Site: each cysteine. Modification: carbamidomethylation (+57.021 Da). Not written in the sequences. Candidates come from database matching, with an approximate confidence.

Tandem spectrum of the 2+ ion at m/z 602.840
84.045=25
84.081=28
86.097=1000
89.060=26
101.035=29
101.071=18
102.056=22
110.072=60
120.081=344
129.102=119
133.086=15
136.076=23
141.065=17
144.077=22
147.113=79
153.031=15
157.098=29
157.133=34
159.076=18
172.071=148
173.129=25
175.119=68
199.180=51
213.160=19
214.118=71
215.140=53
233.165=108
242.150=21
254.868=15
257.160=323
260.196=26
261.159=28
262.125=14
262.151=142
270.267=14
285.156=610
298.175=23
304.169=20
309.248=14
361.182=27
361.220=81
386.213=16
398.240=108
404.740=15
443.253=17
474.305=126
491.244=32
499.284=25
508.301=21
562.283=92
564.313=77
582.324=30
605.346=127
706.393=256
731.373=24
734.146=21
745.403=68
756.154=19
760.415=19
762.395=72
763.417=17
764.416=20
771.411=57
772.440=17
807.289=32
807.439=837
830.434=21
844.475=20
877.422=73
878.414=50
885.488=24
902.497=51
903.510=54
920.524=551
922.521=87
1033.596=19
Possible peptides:
1. (+43.01)-GAILTTMLVSR (99%)
Mods: carbamylation on the N-terminus | Formula: C51H93N15O16S | Cleavages seen: 10 of 10 | Protein match: Calcium/calmodulin-dependent protein kinase type II subunit gamma (CAMK2G, Q13555) | Organism: Homo sapiens | Precursor neutral mass: 1203.665 Da
Ion assignments: 86.097 [imm. L/I], 101.035 [b_1], 144.077 [a_2], 172.071 [b_2], 175.119 [y_1], 213.160 [internal-LV], 215.140 [internal-LT], 257.160 [a_3], 262.151 [y_2], 285.156 [b_3], 361.220 [y_3], 398.240 [b_4], 474.305 [y_4], 499.284 [b_5], 508.301 [y_9-H2O^2+], 582.324 [b_6-H2O], 605.346 [y_5], 706.393 [y_6], 731.373 [b_7], 807.439 [y_7], 903.510 [y_8-NH3], 920.524 [y_8], 1033.596 [y_9]

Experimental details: The sample originates from Homo sapiens. Sample details: strain: U2OS; treatment: hydroxyurea; time: 24 h; extract: His10-SUMO-2 conjugate purification (denaturing). The digest was prepared with trypsin. For these spectra the fragmentation method was HCD.